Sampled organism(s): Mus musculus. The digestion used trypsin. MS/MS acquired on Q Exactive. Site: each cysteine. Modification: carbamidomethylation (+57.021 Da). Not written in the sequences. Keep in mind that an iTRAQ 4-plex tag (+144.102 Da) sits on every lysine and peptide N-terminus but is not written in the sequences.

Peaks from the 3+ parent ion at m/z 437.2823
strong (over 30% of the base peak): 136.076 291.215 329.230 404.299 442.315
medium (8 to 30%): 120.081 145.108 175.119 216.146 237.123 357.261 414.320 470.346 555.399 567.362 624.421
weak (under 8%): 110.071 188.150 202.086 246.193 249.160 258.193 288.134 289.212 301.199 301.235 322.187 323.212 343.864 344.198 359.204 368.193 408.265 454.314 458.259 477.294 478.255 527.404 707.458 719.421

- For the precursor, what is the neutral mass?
  In daltons, 1308.825, from (m/z − 1.00728) × 3.

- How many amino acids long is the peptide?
  The peptide is 9 residues long.

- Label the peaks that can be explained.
  291.215: y1 +K
404.299: y2 +I
567.362: y3 +Y
216.146: b1 +A
329.230: b2 +L
442.315: b3 +L
555.399: b4 +L
624.421: b5-H2O
188.150: a1
301.235: a2
414.320: a3
527.404: a4
136.076: immonium Y
145.108: whole tag

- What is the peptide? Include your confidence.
  ALLLSTYIK (confidence 99%)

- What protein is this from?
  AP-2 complex subunit alpha-1 (Ap2a1, P17426), residues 539 to 547; number of other genes with the same peptide: 1.

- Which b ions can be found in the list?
  b1, b2, b3 and b4.

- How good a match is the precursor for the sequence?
  Computed m/z 437.2826, giving -0.8 ppm error.